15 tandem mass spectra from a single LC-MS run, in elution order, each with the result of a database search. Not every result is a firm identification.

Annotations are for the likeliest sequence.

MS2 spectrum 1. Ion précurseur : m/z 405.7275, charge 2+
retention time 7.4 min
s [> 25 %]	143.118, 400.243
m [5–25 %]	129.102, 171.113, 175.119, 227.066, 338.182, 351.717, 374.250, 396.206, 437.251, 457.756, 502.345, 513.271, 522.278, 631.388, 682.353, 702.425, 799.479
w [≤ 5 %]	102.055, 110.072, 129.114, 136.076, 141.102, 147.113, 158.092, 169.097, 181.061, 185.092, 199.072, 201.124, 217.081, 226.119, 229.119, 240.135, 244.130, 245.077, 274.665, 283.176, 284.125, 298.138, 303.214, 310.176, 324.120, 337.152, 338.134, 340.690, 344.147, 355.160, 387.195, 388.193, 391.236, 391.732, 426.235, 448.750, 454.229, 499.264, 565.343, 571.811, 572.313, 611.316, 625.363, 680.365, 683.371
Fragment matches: 129.11 Imm-R, 136.08 Imm-Y, 158.09 y1-NH3, 175.12 y1, 437.25 y3, 611.32 y5, 682.35 y6
Proposed peptide: KASSYVR
Posterior probability: 0.50
Runners-up: none
Looks chimeric with: AVEDPAEKAKR, charge 3, m/z 405.22; its peaks: 171.11 b2, 303.21 y2, 374.25 y3, 502.35 y4, 631.39 y5, 702.43 y6, 799.48 y7

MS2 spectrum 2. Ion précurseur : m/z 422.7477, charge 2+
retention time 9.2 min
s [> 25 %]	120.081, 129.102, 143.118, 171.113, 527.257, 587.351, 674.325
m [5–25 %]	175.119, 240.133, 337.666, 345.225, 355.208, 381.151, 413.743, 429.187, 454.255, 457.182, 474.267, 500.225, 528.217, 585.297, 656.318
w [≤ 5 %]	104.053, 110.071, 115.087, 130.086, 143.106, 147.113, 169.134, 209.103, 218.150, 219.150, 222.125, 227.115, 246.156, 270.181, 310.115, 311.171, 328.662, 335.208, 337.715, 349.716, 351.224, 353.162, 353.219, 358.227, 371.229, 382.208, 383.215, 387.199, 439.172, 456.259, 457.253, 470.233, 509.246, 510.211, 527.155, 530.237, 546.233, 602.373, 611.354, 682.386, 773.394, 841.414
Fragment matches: 175.12 y1, 240.13 b2-H2O, 246.16 y2, 345.23 y3, 349.72 y6-NH3 2+, 353.22 b3-H2O, 358.23 y6 2+, 371.23 b3, 413.74 precursor-H2O 2+, 456.26 y4-H2O, 474.27 y4, 587.35 y5
Proposed peptide: EKLEVAR
Posterior probability: 0.95
Runners-up: none
Formula: C36H65N11O12
Calculated monoisotopic mass: 843.4814 Da
Explained intensity: 17%
Cleavages seen: 6 of 6
Species: Akkermansia muciniphila
Looks chimeric with: AVFGDHAK, charge 2, m/z 422.72; its peaks: 147.11 y1, 171.11 b2, 218.15 y2, 355.21 y3, 470.23 y4, 527.26 y5, 674.33 y6, 773.39 y7

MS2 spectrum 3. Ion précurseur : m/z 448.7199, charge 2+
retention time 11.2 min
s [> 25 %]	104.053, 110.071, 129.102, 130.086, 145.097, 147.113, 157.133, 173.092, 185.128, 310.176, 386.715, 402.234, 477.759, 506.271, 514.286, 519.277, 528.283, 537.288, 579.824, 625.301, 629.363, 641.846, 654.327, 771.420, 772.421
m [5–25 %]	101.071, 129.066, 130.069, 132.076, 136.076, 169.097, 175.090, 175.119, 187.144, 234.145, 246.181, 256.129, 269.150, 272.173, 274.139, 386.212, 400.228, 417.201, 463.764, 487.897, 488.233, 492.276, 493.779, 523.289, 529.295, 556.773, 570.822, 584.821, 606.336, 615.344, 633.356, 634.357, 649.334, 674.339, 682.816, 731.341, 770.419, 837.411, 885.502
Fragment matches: 101.07 Imm-Q, 104.05 Imm-M, 129.10 y1-H2O, 130.09 y1-NH3, 136.08 Imm-Y, 147.11 y1, 310.18 y2, 506.27 y4-NH3, 523.29 y4, 654.33 y5
Proposed peptide: NQMNVYK
Posterior probability: 0.80
Runners-up: none

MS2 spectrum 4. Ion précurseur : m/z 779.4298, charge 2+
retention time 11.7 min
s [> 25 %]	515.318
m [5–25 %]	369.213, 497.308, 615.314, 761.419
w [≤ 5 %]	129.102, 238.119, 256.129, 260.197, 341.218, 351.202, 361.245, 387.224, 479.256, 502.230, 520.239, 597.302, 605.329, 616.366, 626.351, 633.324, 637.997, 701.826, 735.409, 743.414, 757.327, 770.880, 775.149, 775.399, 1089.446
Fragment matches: -
Proposed peptide: not identified

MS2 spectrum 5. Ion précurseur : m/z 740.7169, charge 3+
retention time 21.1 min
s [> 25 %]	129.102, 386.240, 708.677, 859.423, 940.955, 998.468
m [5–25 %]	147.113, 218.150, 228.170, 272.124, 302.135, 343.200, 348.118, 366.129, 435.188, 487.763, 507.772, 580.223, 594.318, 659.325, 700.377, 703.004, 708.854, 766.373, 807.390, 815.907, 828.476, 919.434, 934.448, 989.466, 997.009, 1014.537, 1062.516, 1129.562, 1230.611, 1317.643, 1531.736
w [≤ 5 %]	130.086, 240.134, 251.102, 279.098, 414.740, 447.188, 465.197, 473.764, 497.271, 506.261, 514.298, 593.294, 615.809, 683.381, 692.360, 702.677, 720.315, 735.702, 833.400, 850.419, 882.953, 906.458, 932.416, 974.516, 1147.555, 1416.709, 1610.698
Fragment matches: 129.10 y1-H2O, 130.09 y1-NH3, 147.11 y1, 487.76 b10 2+, 594.32 b12 2+, 683.38 b7, 720.32 y7, 833.40 y8, 882.95 y17 2+, 934.45 y9, 974.52 b10, 997.01 y19 2+, 1147.56 y11
Proposed peptide: AGVDLARPGHVNVTLSNEGADK
Posterior probability: 0.90
Runners-up: none
Formula: C93H154N30O33
Calculated monoisotopic mass: 2219.1295 Da
Explained intensity: 22%
Cleavages seen: 10 of 21
Species: Akkermansia muciniphila
Looks chimeric with: VKDYSVDVSTDGEKWQPAAK, charge 3, m/z 741.70; its peaks: 218.15 y2, 228.17 b2, 343.20 b3, 386.24 y4, 506.26 b4, 514.30 y5, 593.29 b5, 692.36 b6, 700.38 y6, 807.39 b7, 828.48 y7, 906.46 b8, 1014.54 y9, 1129.56 y10, 1230.61 y11, 1317.64 y12, 1416.71 y13, 1531.74 y14

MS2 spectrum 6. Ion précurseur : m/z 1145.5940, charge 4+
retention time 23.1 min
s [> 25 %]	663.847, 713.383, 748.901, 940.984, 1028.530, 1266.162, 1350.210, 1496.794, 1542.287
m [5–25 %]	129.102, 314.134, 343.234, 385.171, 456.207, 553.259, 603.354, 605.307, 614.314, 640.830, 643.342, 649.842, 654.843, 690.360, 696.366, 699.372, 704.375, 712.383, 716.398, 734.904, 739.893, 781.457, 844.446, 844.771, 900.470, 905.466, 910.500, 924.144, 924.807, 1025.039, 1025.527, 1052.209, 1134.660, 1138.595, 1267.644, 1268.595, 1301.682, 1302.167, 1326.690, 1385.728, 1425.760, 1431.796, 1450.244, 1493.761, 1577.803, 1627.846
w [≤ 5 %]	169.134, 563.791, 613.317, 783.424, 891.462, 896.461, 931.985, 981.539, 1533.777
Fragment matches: -
Proposed peptide: no confident match

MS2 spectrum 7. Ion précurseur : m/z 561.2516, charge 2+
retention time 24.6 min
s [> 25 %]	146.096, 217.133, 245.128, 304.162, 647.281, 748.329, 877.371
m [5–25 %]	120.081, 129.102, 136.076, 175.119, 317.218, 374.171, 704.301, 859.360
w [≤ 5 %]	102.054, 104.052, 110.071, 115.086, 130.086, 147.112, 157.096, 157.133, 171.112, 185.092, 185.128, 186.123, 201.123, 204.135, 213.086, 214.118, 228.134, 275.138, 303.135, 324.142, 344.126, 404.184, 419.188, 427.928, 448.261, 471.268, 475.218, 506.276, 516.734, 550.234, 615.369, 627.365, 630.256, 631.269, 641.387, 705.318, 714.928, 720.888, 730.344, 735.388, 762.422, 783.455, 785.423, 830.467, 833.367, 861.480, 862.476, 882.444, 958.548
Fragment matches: -
Proposed peptide: none found

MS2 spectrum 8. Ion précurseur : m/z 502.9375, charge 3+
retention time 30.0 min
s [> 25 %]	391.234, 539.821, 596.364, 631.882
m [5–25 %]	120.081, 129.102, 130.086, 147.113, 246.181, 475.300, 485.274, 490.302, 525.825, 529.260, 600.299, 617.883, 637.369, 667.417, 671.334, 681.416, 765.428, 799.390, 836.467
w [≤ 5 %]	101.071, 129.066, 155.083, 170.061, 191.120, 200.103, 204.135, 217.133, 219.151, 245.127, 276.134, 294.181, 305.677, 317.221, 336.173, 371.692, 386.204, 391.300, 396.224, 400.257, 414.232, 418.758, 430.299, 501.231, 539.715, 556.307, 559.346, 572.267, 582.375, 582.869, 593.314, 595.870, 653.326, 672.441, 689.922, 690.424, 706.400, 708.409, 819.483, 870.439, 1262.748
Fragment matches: 120.08 Imm-F, 129.10 y1-H2O, 130.09 y1-NH3, 147.11 y1, 200.10 internal-AAG, 276.13 internal-GAF, 294.18 y2, 336.17 b7 2+, 371.69 b8 2+, 391.23 y3, 396.22 b4-H2O, 414.23 b4, 490.30 y4, 529.26 b5, 600.30 b6, 637.37 y5, 653.33 b7-H2O, 671.33 b7, 708.41 y6, 765.43 y7, 799.39 b9, 836.47 y8, 870.44 b10
Proposed peptide: DAKVDAAAGAFVPFK
Posterior probability: 0.99
Runners-up: none
Formula: C70H107N17O20
Calculated monoisotopic mass: 1505.7878 Da
Explained intensity: 40%
Cleavages seen: 11 of 14
Species: Akkermansia muciniphila

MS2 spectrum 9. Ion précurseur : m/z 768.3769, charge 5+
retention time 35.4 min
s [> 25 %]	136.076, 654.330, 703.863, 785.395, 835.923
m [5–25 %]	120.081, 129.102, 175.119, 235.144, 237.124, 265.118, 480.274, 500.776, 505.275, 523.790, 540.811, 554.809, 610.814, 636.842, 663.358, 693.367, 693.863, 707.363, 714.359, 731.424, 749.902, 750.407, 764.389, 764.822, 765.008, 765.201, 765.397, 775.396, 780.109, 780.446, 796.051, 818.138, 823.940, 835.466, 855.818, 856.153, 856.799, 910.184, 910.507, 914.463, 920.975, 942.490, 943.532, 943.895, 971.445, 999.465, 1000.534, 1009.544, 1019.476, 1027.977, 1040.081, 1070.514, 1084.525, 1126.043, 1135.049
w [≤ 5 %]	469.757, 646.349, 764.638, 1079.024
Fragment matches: -
Proposed peptide: unassigned

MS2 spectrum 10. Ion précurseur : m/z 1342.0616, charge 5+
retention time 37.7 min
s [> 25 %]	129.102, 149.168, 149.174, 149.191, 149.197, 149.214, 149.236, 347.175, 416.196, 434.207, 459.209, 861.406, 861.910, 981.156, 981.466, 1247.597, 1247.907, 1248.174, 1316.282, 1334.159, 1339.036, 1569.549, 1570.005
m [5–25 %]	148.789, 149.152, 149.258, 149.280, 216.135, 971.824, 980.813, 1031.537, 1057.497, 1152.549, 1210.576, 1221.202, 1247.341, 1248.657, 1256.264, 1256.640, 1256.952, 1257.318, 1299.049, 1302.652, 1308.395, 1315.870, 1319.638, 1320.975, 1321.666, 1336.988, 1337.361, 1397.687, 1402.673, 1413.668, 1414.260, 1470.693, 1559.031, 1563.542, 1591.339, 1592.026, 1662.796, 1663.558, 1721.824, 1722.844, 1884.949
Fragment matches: -
Proposed peptide: no peptide assigned

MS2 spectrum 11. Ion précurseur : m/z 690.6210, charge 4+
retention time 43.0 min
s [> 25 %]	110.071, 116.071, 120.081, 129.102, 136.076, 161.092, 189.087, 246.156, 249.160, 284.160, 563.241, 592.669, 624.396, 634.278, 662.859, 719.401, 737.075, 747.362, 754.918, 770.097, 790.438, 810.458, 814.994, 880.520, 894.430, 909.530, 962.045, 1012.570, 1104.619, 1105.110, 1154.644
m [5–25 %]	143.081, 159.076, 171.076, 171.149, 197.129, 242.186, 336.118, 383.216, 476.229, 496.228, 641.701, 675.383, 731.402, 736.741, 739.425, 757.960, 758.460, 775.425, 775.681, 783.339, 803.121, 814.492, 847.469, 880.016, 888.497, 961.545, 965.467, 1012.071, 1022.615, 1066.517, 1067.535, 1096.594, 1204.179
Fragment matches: -
Proposed peptide: no confident match
Some peaks fit a peptide that may have been co-isolated: KIPLKEQGSVEDIAALTAFLASDDAR, charge 4, m/z 690.37; its peaks: 242.19 b2, 246.16 y2, 563.24 y5, 634.28 y6, 747.36 y7, 894.43 y8, 965.47 y9, 1066.52 y10

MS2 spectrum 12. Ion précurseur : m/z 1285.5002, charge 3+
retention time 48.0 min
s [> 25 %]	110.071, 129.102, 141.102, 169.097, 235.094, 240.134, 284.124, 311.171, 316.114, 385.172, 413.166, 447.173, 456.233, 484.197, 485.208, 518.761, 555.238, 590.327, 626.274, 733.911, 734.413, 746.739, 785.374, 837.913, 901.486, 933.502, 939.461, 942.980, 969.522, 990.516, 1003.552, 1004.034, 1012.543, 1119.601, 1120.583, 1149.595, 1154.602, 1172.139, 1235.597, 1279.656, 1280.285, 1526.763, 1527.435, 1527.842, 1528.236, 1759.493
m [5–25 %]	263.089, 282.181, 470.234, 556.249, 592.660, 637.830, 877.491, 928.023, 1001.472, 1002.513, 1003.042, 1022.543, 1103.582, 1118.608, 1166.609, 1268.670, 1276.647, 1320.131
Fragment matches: -
Proposed peptide: unknown

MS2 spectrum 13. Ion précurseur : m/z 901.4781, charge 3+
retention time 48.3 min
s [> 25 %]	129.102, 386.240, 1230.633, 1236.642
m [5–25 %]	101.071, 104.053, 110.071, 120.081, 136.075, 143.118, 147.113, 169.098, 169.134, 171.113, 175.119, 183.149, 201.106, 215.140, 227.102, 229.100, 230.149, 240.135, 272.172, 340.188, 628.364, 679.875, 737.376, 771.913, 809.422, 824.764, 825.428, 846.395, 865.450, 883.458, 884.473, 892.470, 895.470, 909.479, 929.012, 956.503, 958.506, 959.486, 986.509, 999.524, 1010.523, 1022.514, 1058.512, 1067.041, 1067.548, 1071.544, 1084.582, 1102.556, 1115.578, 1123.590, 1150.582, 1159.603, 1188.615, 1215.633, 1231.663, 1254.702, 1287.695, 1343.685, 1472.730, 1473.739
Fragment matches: -
Proposed peptide: unknown

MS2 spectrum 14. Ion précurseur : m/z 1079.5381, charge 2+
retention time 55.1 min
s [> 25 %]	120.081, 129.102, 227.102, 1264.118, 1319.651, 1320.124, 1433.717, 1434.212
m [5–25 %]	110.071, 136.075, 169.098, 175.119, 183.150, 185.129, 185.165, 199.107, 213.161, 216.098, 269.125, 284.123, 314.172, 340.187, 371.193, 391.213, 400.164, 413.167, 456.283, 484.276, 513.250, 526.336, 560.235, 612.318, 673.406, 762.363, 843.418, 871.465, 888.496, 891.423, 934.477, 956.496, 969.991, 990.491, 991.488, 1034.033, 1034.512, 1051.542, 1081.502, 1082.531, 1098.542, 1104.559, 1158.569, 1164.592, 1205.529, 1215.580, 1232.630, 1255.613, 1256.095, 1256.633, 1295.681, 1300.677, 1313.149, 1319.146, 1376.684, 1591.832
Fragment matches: -
Proposed peptide: unassigned

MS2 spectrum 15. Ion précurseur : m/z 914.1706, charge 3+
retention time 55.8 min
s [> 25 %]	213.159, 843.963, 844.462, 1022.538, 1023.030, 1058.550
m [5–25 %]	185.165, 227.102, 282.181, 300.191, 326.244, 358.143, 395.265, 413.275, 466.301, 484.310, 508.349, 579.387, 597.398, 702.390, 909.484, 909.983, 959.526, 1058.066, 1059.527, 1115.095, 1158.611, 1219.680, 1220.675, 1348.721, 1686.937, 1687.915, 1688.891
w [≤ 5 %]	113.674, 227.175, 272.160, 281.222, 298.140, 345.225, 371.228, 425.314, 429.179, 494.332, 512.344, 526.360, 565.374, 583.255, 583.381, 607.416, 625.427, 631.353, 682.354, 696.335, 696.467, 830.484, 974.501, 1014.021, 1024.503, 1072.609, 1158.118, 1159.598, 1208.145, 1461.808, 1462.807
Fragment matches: 185.17 a2, 213.16 b2, 272.16 internal-SLA, 282.18 internal-LAP, 298.14 internal-APE, 300.19 internal-LVS, 326.24 b3, 345.23 y3, 358.14 internal-PEM, 371.23 internal-IEK, 413.28 internal-LLVS, 425.31 b4, 429.18 internal-APEM, 494.33 b5-H2O, 512.34 b5, 583.26 internal-PEMPGA, 607.42 b6-H2O, 625.43 b6, 631.35 y6, 696.47 b7, 702.39 y7, 830.48 y8, 843.96 y16 2+, 844.46 y16 2+ iso1, 909.48 y17 2+, 909.98 y17 2+ iso1, 959.53 y9, 1014.02 y19-NH3 2+, 1022.54 y19 2+, 1072.61 y10, 1158.12 y22 2+, 1158.61 y22 2+ iso1, 1219.68 y11, 1220.68 y11 iso1, 1348.72 y12, 1461.81 y13, 1462.81 y13 iso1
Proposed peptide: VLLVSLAPEMPGAIEFIEKATANGIR as its M+1 isotope
Posterior probability: 0.90
Runners-up: none
Formula: C124H207N31O36S
Calculated monoisotopic mass: 2738.5041 Da
Explained intensity: 54%
Cleavages seen: 17 of 25

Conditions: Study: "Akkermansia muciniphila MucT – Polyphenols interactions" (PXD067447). Sample source (organism): Akkermansia muciniphila ATCC BAA-835. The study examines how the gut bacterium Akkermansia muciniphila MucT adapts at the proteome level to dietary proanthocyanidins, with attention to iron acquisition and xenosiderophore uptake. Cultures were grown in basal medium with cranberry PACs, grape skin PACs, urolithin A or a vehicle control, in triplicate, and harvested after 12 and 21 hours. Sample details: strain: MucT (ATCC BAA-835); material: cells; medium: basal medium; treatment: vehicle control; time: 21 h. The peptides result from digestion with trypsin. Which instrument and fragmentation? Orbitrap Exploris 480 and HCD.